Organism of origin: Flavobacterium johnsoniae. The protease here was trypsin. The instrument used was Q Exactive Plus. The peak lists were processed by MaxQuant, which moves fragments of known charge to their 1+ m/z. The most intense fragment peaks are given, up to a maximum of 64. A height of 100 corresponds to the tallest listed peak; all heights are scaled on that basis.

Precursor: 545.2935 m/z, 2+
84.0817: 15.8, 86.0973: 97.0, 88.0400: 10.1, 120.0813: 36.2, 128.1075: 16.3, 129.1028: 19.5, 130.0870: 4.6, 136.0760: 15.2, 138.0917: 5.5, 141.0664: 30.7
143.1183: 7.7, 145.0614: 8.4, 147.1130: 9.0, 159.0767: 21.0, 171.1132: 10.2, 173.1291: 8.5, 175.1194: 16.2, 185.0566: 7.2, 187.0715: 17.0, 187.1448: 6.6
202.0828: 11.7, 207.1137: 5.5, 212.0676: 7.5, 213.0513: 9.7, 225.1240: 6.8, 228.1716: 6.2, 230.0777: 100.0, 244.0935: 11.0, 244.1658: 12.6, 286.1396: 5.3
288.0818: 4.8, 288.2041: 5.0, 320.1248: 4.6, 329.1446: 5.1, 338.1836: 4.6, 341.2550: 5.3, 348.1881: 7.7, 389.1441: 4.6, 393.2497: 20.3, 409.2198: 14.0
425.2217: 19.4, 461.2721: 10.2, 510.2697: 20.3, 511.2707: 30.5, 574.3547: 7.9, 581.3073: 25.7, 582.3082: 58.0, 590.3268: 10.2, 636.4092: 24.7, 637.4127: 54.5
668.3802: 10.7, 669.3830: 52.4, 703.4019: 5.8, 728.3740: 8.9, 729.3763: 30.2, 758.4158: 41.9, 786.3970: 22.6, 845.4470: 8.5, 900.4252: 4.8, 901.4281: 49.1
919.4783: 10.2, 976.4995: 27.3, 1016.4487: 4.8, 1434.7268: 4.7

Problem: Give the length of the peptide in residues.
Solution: It contains 10 residues.

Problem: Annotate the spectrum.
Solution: y1 = 147.1130, y3 = 348.1881, y4 = 461.2721, y5 = 574.3547, y6 = 703.4019, y8 = 919.4783, y9 = 976.4995, b2 = 171.1132, b3 = 286.1396, y1-H2O = 129.1028, y1-NH3 = 130.0870, a2 = 143.1183, immonium K-NH3 = 84.0817, immonium L/I = 86.0973, immonium D = 88.0400

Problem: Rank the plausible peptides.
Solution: IGDTEILNSK (0.99)

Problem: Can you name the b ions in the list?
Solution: b2 and b3.